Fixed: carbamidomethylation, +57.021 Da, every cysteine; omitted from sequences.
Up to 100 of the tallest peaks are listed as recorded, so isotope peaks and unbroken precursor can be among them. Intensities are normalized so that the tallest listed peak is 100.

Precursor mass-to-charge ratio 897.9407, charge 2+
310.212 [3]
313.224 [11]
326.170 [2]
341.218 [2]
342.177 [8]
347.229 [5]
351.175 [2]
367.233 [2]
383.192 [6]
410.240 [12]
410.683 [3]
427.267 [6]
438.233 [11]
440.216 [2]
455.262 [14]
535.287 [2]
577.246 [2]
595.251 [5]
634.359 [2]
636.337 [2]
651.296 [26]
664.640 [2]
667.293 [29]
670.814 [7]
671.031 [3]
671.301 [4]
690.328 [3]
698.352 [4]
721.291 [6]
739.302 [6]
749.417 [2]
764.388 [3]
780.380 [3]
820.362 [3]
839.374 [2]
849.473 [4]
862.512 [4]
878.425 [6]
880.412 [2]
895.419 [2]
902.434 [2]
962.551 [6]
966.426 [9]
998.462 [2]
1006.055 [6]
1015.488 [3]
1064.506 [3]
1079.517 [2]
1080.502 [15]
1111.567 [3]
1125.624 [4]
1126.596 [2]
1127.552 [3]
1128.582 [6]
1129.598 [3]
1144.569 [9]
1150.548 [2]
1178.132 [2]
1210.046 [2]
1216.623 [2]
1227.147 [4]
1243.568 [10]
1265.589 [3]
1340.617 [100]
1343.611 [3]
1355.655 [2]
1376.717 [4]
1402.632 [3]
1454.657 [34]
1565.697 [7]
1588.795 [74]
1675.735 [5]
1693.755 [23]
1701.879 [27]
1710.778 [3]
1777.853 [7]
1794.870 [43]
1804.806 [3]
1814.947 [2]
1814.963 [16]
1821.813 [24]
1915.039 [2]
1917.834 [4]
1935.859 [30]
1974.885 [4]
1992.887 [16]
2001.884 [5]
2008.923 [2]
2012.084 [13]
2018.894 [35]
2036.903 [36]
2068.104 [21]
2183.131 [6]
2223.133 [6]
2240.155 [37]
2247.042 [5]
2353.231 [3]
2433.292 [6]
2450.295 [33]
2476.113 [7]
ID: LGGLNPYW[+15.9949]NIPDEYK, 30%
Precursor neutral mass: 1793.867 Da
Annotation: a4 (313.224) | int(IPD) (326.170) | b4 (341.218) | int(GGLN) (342.177) | a5 (427.267) | b5-NH3 (438.233) | int(NIPD) (440.216) | b5 (455.262) | b6-NH3 (535.287) | y5 (651.296) | y10²⁺ (670.814) | int(PYW[+15.9949]NI) (690.328) | b7-NH3 (698.352) | y6 (764.388) | y7 (878.425) | y8 (1080.502) | b10-NH3 (1127.552) | b10 (1144.569) | y9 (1243.568) | y10 (1340.617) | y11 (1454.657) | precursor (1794.870)

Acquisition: The origin of the sample is Flavobacterium johnsoniae. Experimental condition: strain: CJ1827 (streptomycin-resistant derivative of ATCC 17061); material: cell lysate; medium: Casitone Yeast Extract (CYE); extract: anti-GFP co-immunoprecipitation after DSSO cross-linking. The digestion used trypsin. Spectra from Q Exactive Plus. Where isotope peaks gave a fragment's charge, it was converted to its singly charged m/z.